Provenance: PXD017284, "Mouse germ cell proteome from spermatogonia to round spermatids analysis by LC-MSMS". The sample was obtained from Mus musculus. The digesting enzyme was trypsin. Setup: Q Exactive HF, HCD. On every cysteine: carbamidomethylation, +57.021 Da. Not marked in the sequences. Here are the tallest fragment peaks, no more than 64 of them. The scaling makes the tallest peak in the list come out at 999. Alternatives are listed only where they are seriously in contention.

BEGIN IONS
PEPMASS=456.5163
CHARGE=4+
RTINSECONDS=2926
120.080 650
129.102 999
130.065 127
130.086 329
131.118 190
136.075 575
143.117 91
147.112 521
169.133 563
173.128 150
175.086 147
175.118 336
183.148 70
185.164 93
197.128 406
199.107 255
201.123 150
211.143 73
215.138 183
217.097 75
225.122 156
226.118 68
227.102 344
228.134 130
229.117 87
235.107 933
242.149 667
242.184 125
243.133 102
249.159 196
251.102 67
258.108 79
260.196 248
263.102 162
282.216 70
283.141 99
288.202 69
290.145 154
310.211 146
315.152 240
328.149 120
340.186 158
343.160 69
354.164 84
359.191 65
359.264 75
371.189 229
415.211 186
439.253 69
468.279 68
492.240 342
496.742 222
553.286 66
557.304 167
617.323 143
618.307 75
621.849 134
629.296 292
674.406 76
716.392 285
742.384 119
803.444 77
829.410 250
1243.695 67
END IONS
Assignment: LPELKPVDKESEVVLK (prob. 0.90)
Chemical formula: C83H143N19O26
Calculated mass: 1822.0452 Da
Mass error: -5.0 ppm
Backbone bonds with an ion: 8 of 15
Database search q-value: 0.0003
From protein: ATP-binding cassette sub-family F member 3 (Abcf3, Q8K268)
Position in protein: 464-479
Organism: Mus musculus
Fragment annotation:
129.10,y1-H2O
130.09,y1-NH3
147.11,y1
183.15,a2
211.14,b2
242.18,y2-H2O
260.20,y2
340.19,b3
359.26,y3
621.85,y11 2+
674.41,y6
803.44,y7